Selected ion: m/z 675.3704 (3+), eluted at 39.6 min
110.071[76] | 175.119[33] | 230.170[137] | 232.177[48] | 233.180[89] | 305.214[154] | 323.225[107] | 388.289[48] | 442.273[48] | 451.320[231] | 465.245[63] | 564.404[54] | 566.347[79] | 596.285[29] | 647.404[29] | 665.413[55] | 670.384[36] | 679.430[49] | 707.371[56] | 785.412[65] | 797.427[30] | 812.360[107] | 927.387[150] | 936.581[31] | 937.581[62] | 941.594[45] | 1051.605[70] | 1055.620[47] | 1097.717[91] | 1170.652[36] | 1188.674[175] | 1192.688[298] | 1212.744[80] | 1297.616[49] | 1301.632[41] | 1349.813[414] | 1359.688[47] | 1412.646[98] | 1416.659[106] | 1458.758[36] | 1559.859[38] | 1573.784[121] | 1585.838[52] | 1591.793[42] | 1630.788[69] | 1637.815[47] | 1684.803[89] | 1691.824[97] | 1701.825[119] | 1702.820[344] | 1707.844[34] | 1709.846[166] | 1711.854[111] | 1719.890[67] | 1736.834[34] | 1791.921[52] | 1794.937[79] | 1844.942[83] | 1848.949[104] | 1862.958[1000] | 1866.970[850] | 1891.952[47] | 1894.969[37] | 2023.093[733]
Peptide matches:
* [TMTpro]-C[Carbamidomethyl]MTDDK[TMTpro]VDK[TMTpro] (0.90)
Mods: a TMTpro tag on the N-terminus, carbamidomethylation on C1, a TMTpro tag on K6 and a TMTpro tag on K9; Chemical formula: C67[13C]21H149N15[15N]6O27S2; Calculated mass: 2023.0900 Da; Explained intensity: 17%
Fragment matches: y1 = 451.320 | whole tag = 305.214 | b5 = 927.387 | b8 = 1573.784 | b4 = 812.360 | y4 = 1097.717 | y5 = 1212.744 | y2 = 566.347 | b1 = 465.245 | y3 = 665.413 | b6 = 1359.688 | y8 = 1559.859 | b7 = 1458.758 | y3-H2O = 647.404 | b2 = 596.285

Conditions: The sample comes from Rattus norvegicus. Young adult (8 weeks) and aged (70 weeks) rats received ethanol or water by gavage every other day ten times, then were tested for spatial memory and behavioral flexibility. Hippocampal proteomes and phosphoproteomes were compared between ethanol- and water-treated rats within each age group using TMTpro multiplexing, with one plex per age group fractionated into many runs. Experimental condition: material: hippocampus; time: aged (70 weeks old at start); tmt mix: ethanol gavage and water gavage rats; fraction: 1. Proteolytic enzyme: trypsin. Measurements were performed with Q Exactive HF as the instrument.